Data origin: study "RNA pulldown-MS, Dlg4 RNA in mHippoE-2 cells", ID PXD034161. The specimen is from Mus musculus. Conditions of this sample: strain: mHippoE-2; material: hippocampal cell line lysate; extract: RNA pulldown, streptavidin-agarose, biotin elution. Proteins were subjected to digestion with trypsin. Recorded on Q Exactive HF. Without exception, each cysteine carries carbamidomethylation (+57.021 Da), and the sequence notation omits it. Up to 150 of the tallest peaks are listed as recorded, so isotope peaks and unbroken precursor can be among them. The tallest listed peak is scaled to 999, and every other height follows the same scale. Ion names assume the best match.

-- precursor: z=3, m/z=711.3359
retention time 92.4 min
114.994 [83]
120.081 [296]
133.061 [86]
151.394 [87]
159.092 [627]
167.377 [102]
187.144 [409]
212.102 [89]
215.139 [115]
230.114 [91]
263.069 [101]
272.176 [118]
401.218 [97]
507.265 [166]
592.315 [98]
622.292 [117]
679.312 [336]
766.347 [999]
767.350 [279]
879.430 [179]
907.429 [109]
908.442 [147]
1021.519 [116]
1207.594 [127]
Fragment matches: imm. F at 120.08; internal TL-CO at 187.14; b3-H2O at 212.10; internal TL at 215.14; b3 at 230.11; internal DM(ox) at 263.07; y5 at 507.27; y6 at 622.29; y7 at 679.31; y8 at 766.35; y8 isotope at 767.35; y9 at 879.43
Best hit: AGTLSITEFADM(ox)LSGN(deam)AGGFR 90%
Modified residues: oxidation on M12 and deamidation on N16 | Molecular formula: C91H142N24O33S | Precursor error: -1.6 ppm | Share of listed intensity explained: 64% | Backbone bonds with an ion: 6 of 20 | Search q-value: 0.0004 | Observed mass: 2130.986 Da | Order not shown by the fragments: A1-T3, L4-M12, A17-R21